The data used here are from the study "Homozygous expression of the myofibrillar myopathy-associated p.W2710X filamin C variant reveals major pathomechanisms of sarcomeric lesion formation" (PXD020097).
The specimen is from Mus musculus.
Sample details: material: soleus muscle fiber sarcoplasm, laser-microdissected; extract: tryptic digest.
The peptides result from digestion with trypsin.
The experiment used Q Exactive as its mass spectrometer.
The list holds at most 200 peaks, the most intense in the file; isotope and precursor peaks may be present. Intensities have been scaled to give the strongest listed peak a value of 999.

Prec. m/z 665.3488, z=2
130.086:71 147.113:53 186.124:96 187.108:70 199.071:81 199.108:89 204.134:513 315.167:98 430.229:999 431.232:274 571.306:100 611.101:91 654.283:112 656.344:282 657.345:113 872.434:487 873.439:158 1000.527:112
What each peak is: 147.113 -> y1 +K; 204.134 -> y2 +G; 430.229 -> y4 +PE; 872.434 -> y8; 1000.527 -> y9 +K; 130.086 -> y1-17; 186.124 -> y2-18; 187.108 -> y2-17; 315.167 -> y3-18; 199.071 -> b2-18; 656.344 -> precursor-18^2; 431.232 -> y4+i; 873.439 -> y8+i
Proposed peptide: ESLKDVEVPEGK, good, 90%
Modified residues: none
Elemental formula: C57H96N14O22
Error: +0.5 ppm
Intensity explained: 87%
Backbone bonds with an ion: 5 of 11
From protein: Obscurin (Obscn, A2AAJ9)
Protein positions: 3621-3632
Species: Mus musculus